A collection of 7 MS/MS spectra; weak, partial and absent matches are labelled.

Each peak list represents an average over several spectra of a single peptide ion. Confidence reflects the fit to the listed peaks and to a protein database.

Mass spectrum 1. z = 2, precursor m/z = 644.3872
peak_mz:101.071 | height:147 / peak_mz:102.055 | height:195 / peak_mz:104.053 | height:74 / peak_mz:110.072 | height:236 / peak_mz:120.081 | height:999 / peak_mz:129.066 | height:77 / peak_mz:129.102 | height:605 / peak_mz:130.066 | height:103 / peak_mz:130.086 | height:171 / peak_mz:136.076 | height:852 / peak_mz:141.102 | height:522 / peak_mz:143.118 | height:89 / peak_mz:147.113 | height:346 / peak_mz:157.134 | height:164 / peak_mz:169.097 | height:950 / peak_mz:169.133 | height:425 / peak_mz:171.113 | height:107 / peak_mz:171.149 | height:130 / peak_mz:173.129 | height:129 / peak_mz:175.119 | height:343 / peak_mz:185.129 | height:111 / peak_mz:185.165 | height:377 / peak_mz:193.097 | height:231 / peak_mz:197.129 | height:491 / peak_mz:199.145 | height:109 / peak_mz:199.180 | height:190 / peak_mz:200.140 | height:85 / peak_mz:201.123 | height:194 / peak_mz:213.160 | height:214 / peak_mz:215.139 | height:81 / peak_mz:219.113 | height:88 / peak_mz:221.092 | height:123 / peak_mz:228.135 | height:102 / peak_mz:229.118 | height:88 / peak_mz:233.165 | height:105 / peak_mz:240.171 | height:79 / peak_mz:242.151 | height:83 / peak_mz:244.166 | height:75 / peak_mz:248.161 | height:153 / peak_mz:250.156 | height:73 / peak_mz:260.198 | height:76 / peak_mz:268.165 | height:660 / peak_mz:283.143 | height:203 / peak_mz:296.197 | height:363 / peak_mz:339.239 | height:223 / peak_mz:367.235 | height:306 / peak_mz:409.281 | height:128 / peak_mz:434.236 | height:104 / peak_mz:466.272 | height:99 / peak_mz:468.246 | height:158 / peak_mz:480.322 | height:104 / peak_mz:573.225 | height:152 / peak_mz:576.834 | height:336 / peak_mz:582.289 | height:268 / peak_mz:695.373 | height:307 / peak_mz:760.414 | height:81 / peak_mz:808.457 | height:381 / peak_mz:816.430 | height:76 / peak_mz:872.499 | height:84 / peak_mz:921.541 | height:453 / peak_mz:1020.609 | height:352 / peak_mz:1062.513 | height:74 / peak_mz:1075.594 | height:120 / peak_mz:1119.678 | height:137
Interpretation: APVVLLINGYTK (near certain)
PTMs: none
Elemental formula: C61H102N14O16
Share of listed intensity explained: 66%
Ion assignments: 169.097 [b2], 136.076 [Y immonium], 268.165 [b3], 129.102 [y1-H2O], 141.102 [a2], 197.129 [PV internal], 921.541 [y8], 169.133 [PV-CO internal], 808.457 [y7], 185.165 [VL-CO internal], 296.197 [PVV internal], 1020.609 [y9], 147.113 [y1], 695.373 [y6], 367.235 [b4], 582.289 [y5], 193.097 [GY-CO internal], 339.239 [a4], 213.160 [VL internal], 130.086 [y1-NH3], 468.246 [y4], 248.161 [y2], 1119.678 [y10], 171.149 [VV-CO internal], 409.281 [PVVL internal], 221.092 [GY internal], 199.145 [VV internal], 480.322 [b5], 228.135 [IN internal], 200.140 [IN-CO internal], 240.171 [a3], 250.156 [b3-H2O]

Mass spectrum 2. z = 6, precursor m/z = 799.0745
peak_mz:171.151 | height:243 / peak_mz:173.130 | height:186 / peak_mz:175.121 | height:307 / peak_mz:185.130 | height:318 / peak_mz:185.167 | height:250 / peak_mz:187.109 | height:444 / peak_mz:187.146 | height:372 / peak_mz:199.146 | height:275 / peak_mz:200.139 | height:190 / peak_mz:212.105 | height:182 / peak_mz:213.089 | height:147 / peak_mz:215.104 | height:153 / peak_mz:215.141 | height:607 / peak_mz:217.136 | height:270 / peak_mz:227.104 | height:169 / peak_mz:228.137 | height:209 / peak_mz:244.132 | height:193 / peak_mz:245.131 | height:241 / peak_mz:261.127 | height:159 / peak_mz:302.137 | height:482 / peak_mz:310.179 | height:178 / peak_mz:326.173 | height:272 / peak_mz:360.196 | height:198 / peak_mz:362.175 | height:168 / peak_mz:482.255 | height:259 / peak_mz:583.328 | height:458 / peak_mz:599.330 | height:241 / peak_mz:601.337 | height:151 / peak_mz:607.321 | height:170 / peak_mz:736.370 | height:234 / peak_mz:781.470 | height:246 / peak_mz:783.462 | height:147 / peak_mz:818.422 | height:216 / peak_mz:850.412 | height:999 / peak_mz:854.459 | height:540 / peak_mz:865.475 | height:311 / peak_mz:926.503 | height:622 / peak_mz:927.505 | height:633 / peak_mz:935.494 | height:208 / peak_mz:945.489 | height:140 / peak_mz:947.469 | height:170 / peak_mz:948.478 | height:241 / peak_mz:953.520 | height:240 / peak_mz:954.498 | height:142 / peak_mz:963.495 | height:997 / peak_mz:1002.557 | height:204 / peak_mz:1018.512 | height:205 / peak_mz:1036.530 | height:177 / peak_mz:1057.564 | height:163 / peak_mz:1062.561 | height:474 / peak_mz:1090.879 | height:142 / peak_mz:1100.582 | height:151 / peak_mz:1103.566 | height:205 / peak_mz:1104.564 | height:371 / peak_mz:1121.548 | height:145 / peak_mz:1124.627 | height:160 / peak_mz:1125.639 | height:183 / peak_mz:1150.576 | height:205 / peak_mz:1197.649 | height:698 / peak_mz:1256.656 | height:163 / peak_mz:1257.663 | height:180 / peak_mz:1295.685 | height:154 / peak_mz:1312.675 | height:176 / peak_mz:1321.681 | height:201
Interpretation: ATHPTVENLVLETISLEYHEVLSAAFGHQVEEN(+0.98)KHNALEKYK (toss-up)
Ion assignments: 850.412 [b8], 963.495 [b9], 1062.561 [b10], 865.475 [y7], 482.255 [b9++], 736.370 [b7], 935.494 [a9], 1002.557 [y8], 1321.681 [y23++], 310.179 [y2], 1036.530 [y17++], 1312.675 [y23-H2O++], 607.321 [b6], 954.498 [y16-NH3++], 945.489 [b9-H2O]

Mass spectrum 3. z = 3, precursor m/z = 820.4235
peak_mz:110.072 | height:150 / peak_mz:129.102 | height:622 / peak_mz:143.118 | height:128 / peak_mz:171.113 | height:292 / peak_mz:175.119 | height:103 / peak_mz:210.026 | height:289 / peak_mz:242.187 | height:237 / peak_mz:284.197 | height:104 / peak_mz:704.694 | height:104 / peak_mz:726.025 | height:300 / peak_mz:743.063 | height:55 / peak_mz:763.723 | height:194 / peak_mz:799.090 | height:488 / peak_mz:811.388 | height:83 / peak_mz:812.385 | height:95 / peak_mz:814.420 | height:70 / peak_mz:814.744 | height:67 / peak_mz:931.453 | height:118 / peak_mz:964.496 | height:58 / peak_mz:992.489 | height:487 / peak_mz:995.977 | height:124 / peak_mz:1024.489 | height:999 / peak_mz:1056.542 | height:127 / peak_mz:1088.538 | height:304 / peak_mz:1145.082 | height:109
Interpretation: AVIKGETATRPQDEITVQM(+15.99)AER (very likely)
PTMs: oxidation on M19
Elemental formula: C102H175N31O37S
Share of listed intensity explained: 75%
Ion assignments: 1024.489 [y18++], 799.090 [prec-CH4SO+++], 992.489 [y18-CH4SO++], 1088.538 [y19++], 726.025 [y19+++], 171.113 [b2], 242.187 [IK internal], 763.723 [y20+++], 143.118 [a2], 1056.542 [y19-CH4SO++], 995.977 [y17++], 931.453 [y16++], 1145.082 [y20++], 284.197 [b3], 175.119 [y1], 814.420 [prec-H2O+++], 814.744 [prec-NH3+++]

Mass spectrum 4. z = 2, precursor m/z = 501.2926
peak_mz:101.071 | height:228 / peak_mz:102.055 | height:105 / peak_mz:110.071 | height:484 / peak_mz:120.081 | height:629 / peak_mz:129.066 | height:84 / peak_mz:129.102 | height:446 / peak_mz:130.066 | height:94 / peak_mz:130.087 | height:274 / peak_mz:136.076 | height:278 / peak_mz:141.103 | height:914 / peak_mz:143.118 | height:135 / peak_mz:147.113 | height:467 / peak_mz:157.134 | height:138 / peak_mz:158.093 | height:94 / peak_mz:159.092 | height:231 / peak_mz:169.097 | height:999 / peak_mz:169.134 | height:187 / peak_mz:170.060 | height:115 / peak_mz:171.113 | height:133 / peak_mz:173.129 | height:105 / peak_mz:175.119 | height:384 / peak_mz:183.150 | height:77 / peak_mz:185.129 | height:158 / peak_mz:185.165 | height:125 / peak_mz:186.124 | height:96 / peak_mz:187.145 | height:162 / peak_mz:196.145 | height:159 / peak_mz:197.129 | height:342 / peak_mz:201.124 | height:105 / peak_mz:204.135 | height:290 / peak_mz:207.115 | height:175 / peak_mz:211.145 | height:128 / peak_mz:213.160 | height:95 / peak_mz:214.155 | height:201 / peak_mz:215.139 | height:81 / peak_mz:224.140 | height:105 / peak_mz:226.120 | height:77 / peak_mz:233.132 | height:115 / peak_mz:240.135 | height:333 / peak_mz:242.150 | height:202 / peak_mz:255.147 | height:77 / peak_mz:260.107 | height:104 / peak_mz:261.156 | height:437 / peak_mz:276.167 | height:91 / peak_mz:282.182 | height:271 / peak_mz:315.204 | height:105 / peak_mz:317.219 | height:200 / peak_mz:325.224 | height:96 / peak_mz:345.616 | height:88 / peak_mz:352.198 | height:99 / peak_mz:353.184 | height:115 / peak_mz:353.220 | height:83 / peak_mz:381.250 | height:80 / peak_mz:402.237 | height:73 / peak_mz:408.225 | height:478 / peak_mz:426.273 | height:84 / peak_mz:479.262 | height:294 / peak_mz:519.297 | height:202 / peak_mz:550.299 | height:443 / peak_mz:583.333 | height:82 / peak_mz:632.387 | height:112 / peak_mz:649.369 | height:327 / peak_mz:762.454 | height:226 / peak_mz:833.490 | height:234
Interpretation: APALVAAFGGK (near certain)
PTMs: none
Elemental formula: C47H76N12O12
Share of listed intensity explained: 60%
Ion assignments: 169.097 [b2], 141.103 [a2], 120.081 [F immonium], 408.225 [y4], 147.113 [y1], 129.102 [y1-H2O], 550.299 [y6], 261.156 [y3], 240.135 [b3], 649.369 [y7], 479.262 [y5], 204.135 [y2], 130.087 [y1-NH3], 282.182 [PAL internal], 833.490 [y9], 762.454 [y8], 242.150 [VAA internal], 185.129 [AL internal], 157.134 [AL-CO internal], 143.118 [VA-CO internal], 171.113 [VA internal], 185.165 [LV-CO internal], 325.224 [a4], 186.124 [y2-H2O], 213.160 [LV internal], 353.220 [b4], 381.250 [PALV internal]

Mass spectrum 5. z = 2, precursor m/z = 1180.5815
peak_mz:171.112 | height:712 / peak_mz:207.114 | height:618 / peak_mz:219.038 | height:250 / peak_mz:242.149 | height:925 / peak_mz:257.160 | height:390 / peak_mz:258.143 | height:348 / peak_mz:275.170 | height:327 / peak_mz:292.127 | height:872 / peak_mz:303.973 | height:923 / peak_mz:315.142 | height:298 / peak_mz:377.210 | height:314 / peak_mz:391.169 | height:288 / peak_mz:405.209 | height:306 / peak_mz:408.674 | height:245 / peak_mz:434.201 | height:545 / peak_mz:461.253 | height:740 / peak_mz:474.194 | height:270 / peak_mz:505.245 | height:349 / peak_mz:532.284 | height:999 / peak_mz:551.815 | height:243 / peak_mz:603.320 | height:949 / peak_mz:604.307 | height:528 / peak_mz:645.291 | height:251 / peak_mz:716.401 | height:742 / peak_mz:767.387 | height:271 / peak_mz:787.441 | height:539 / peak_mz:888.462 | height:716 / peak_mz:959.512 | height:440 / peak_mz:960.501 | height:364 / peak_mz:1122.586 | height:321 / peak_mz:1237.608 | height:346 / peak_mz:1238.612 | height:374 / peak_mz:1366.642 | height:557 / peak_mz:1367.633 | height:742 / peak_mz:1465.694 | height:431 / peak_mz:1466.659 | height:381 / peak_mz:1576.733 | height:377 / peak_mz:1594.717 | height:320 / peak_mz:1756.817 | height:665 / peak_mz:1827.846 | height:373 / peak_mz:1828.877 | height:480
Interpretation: AVAYQAYQVEDYATALAAWQK (near certain)
PTMs: none
Elemental formula: C109H158N26O33
Share of listed intensity explained: 79%
Ion assignments: 532.284 [y4], 603.320 [y5], 242.149 [b3], 292.127 [YQ internal], 716.401 [y6], 1367.633 [y12 isotope], 461.253 [y3], 888.462 [y8], 171.112 [b2], 1756.817 [y15], 1366.642 [y12], 434.201 [AYQA internal], 787.441 [y7], 604.307 [b6], 1828.877 [b17], 959.512 [y9], 1465.694 [y13], 257.160 [y2-H2O], 1576.733 [y14-NH3], 1238.612 [y11 isotope], 1827.846 [y16], 960.501 [y9 isotope], 258.143 [y2-NH3], 1237.608 [y11], 275.170 [y2], 1122.586 [y10], 377.210 [a4], 405.209 [b4], 315.142 [WQ internal], 767.387 [b7]

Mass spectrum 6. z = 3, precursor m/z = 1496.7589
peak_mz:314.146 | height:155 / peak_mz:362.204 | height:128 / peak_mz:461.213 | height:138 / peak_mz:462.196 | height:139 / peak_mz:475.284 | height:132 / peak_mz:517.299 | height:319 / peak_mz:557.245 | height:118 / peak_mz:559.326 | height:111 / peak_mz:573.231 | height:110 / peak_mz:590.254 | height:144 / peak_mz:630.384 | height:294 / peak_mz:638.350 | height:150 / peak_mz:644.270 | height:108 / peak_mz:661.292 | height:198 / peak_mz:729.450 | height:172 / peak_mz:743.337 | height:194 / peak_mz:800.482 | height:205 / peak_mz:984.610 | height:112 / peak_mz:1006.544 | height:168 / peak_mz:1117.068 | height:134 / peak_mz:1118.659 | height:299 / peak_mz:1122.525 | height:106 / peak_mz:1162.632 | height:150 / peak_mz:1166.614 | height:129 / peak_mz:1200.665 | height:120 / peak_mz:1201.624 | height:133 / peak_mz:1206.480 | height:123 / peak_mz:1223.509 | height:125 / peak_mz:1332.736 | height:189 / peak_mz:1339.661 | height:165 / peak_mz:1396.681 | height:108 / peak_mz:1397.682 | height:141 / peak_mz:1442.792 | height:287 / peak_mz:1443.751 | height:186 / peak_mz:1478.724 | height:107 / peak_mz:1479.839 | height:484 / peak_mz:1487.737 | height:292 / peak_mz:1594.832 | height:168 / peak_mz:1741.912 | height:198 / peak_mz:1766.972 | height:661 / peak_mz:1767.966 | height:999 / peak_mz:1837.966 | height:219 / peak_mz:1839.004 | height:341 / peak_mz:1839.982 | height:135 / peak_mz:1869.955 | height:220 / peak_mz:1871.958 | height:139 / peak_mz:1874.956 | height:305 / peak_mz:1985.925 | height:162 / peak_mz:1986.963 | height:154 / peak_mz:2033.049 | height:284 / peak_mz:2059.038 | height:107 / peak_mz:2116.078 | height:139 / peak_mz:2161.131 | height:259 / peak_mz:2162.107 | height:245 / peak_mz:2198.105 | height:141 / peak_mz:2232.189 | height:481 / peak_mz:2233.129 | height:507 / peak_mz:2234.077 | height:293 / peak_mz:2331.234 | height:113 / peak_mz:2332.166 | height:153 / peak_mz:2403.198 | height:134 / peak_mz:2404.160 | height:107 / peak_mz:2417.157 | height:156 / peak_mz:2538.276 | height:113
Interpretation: AQNFEAVAQYQFDFGLRPSVAYLQSKGKDLGVWGDQDLVK (toss-up)
Ion assignments: 661.292 [b6], 743.337 [b7-NH3], 1985.925 [b17], 314.146 [b3], 590.254 [b5], 461.213 [b4], 573.231 [b5-NH3], 644.270 [b6-NH3], 1122.525 [b10]

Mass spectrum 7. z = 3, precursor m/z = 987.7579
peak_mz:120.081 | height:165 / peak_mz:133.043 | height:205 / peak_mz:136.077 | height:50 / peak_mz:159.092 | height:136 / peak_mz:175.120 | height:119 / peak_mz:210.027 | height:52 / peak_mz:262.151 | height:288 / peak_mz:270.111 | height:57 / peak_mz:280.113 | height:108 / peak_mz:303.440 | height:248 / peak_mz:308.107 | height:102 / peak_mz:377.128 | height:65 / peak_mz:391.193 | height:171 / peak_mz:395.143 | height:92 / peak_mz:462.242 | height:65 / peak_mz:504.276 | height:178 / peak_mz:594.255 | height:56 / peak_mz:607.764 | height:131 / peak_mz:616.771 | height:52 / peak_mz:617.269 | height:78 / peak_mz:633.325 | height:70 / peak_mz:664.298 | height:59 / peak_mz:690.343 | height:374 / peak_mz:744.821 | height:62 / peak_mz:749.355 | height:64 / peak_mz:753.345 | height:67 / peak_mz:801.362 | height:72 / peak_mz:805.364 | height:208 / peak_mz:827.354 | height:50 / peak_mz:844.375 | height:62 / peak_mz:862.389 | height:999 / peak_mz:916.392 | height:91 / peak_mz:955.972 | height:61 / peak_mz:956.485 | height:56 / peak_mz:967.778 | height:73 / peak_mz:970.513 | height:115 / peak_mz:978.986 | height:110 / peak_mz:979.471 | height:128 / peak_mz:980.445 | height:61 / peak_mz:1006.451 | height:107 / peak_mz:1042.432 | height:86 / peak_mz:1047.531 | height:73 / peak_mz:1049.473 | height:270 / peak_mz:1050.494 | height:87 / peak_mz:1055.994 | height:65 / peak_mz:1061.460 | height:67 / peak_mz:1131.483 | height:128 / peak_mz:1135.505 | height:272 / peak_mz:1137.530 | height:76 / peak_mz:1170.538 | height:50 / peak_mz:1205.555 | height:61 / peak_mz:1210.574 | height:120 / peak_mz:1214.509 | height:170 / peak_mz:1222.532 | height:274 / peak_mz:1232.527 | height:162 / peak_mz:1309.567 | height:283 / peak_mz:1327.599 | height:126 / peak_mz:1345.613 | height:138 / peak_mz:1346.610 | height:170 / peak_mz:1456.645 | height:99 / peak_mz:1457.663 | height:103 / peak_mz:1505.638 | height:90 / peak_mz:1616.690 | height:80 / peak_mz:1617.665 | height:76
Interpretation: ATDVNYHDSGATIC(+57.02)FSSSWGDGEIESR (near certain)
PTMs: carbamidomethylation on C14
Elemental formula: C124H181N35O48S
Share of listed intensity explained: 75%
Ion assignments: 862.389 [y8], 690.343 [y6], 262.151 [y2], 1309.567 [y12], 1222.532 [y11], 1135.505 [y10], 805.364 [y7], 133.043 [C(cam) immonium], 504.276 [y4], 391.193 [y3], 1346.610 [b13 isotope], 1214.509 [b12-H2O], 120.081 [F immonium], 1232.527 [b12], 1345.613 [b13], 159.092 [W immonium], 607.764 [b12-H2O++], 1131.483 [b11], 1327.599 [b13-H2O], 175.120 [y1], 280.113 [C(+57.02)F-CO internal], 1457.663 [y13 isotope], 308.107 [C(+57.02)F internal], 1456.645 [y13], 395.143 [C(+57.02)FS internal], 916.392 [b8], 1505.638 [b14], 1042.432 [b10-H2O], 1616.690 [y14], 617.269 [b12++ isotope], 801.362 [b7], 633.325 [y5], 753.345 [b14++], 377.128 [C(+57.02)FS-H2O internal], 844.375 [y8-H2O], 744.821 [b14-NH3++], 1205.555 [y11-NH3], 664.298 [b6], 270.111 [b3-H2O], 616.771 [b12++], 136.077 [Y immonium]

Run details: Material from Escherichia coli was analysed. The fragmentation method was HCD.